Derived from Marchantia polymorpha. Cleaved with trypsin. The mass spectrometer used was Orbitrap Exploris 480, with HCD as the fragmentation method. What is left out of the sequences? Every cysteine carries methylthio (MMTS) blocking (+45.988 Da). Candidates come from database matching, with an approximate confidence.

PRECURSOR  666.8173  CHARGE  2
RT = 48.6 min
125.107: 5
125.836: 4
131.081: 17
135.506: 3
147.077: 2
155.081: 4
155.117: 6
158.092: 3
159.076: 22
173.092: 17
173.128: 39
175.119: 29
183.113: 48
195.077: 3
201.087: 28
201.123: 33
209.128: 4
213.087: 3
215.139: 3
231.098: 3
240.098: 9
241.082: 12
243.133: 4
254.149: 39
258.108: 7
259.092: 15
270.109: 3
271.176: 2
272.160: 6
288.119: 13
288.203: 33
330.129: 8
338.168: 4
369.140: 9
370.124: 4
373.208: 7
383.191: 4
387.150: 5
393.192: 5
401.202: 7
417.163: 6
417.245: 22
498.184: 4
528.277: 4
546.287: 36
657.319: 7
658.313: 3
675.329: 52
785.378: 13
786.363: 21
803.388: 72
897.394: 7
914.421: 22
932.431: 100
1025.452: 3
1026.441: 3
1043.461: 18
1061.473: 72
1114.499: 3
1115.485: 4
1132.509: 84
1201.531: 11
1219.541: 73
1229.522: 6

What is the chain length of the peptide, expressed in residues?
Its length is 11 residues.

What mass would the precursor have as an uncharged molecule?
In daltons, 1331.620, from (m/z − 1.00728) × 2.

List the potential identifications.
LSAEEQEEELR (very high)

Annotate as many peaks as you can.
{"int. SA-CO": 131.081, "y1-NH3": 158.092, "int. SA": 159.076, "int. AE-CO": 173.092, "a2": 173.128, "y1": 175.119, "b2-H2O": 183.113, "int. AE": 201.087, "b2": 201.123, "int. EL-CO": 215.139, "int. EE-CO": 231.098, "int. EQ-H2O": 240.098, "int. EE-H2O": 241.082, "int. EL": 243.133, "b3-H2O": 254.149, "int. EQ": 258.108, "int. EE": 259.092, "int. SAE-H2O": 270.109, "y2-NH3": 271.176, "b3": 272.160, "int. SAE": 288.119, "y2": 288.203, "int. AEE": 330.129, "y5++": 338.168, "int. EEQ-H2O": 369.140, "a4": 373.208, "b4-H2O": 383.191, "int. EEQ": 387.150, "y6-H2O++": 393.192, "b4": 401.202, "int. SAEE": 417.163, "y3": 417.245, "y4-H2O": 528.277, "y4": 546.287, "y5-H2O": 657.319, "y5": 675.329, "y6-H2O": 785.378, "y6-NH3": 786.363, "y6": 803.388, "y7-H2O": 914.421, "y7": 932.431, "y8-H2O": 1043.461, "y8": 1061.473, "y9-H2O": 1114.499, "y9-NH3": 1115.485, "y9": 1132.509, "y10-H2O": 1201.531, "y10": 1219.541}

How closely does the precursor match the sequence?
Calculation gives m/z 666.8175, hence an error of -0.3 ppm.